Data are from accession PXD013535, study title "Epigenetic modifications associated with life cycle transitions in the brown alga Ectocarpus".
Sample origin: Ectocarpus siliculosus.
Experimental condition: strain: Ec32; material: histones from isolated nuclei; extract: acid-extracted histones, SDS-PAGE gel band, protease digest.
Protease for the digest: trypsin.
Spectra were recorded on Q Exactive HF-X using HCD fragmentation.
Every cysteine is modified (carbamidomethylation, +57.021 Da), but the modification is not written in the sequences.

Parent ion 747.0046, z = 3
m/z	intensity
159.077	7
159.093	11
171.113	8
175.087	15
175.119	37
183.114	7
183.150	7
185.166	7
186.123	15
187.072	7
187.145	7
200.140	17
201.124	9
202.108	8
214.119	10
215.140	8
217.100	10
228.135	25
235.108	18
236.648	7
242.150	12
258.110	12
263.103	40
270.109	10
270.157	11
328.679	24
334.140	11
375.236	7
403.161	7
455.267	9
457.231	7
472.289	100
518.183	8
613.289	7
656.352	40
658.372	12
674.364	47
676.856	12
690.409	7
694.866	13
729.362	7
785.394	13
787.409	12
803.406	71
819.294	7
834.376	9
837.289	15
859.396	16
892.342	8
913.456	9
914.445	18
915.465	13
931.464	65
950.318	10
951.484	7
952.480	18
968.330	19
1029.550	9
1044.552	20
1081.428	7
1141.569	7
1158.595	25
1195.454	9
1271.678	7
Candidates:
  FDASDEDGMINLQEW(+15.99)PTVR, very strong, 99%
PTMs: oxidation on W15; Molecular formula: C96H143N25O35S; Theoretical neutral mass: 2237.9899 Da; Error: +0.9 ppm; Backbone bonds with an ion: 12 of 18; Protein's organism: Ectocarpus siliculosus; Order taken from the database: F1-D2, S4-G8, T17-V18
Identified fragments:
159.077	7	internal AS
159.093	11	imm. W
171.113	8	?
175.087	15	?
175.119	37	y(1)
183.114	7	internal TV-H2O
183.150	7	?
185.166	7	?
186.123	15	?
187.072	7	internal DA
187.145	7	?
200.140	17	?
201.124	9	internal TV
202.108	8	?
214.119	10	?
215.140	8	?
217.100	10	?
228.135	25	y(4)-NH3++
235.108	18	a(2)
236.648	7	y(4)++
242.150	12	internal LQ
258.110	12	internal QE
263.103	40	b(2)
270.109	10	?
270.157	11	?
328.679	24	y(5)-H2O++
334.140	11	b(3)
375.236	7	y(3)
403.161	7	b(4)-H2O
455.267	9	y(4)-NH3
457.231	7	y(7)-H2O++
472.289	100	y(4)
518.183	8	?
613.289	7	?
656.352	40	y(5)-H2O
658.372	12	?
674.364	47	y(5)
676.856	12	?
690.409	7	?
694.866	13	?
729.362	7	?
785.394	13	y(6)-H2O
787.409	12	?
803.406	71	y(6)
819.294	7	?
834.376	9	?
837.289	15	b(8)
859.396	16	?
892.342	8	?
913.456	9	y(7)-H2O
914.445	18	y(7)-NH3
915.465	13	?
931.464	65	y(7)
950.318	10	b(9)-H2O
951.484	7	?
952.480	18	?
968.330	19	b(9)
1029.550	9	?
1044.552	20	y(8)
1081.428	7	?
1141.569	7	y(9)-NH3
1158.595	25	y(9)
1195.454	9	b(11)
1271.678	7	y(10)